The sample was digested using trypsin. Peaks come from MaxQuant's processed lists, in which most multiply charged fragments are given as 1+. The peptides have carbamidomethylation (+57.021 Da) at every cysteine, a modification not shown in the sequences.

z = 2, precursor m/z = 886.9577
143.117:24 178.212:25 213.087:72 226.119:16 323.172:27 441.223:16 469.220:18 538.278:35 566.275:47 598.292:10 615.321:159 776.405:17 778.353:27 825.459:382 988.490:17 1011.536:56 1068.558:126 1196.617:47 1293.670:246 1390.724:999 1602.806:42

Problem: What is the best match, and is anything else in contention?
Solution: {"GIPDPPQGWPIPNQTR": "99%"}

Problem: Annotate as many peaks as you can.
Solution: a2 at 143.117, int(PD) at 213.087, int(PQ) at 226.119, int(PPQ) at 323.172, int(PQGW) at 469.220, int(PPQGW) at 566.275, y5-NH3 at 598.292, y5 at 615.321, y7 at 825.459, y8 at 1011.536, y9 at 1068.558, y10 at 1196.617, y11 at 1293.670, y12 at 1390.724, y14 at 1602.806